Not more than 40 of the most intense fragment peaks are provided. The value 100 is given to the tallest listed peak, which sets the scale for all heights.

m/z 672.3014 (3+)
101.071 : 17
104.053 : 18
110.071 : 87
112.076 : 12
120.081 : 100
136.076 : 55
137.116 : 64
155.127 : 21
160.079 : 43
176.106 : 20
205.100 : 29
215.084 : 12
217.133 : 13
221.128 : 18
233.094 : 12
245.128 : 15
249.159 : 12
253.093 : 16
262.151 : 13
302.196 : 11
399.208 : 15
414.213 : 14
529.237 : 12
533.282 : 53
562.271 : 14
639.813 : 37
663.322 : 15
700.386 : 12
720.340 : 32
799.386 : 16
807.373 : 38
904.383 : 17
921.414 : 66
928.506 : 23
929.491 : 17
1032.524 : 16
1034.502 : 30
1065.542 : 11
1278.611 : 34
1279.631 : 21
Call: MTTNSSDPFLNSGTYHSR
Est. probability: 0.99
Modifications: none | Monoisotopic mass: 2013.8851 Da | Mass error: -1.3 ppm | Bonds covered: 10 of 17 | Protein's organism: Homo sapiens | Observed mass: 2013.882 Da
Fragment annotation:
262.151 y2
399.208 y3
562.271 y4
663.322 y5
720.340 y6
807.373 y7
921.414 y8
1034.502 y9
1278.611 y11
639.813 y11^2+
233.094 b2
904.383 y8-17
215.084 b2-18
205.100 a2
217.133 internal PF-28
245.128 internal PF
104.053 Imm-M
110.071 Imm-H
120.081 Imm-F
136.076 Imm-Y

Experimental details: In terms of species, the sample is from Homo sapiens. Sample conditions: material: cultured cells; method: SILAC triplex (light, medium, heavy), Q Exactive HCD DDA; mixed cell types: embryonic stem cells, embryonic stem cell-derived MSC, bone marrow-derived MSC; extract: chromatin-bound protein fraction; fraction: 8. The experiment used HCD for fragmentation.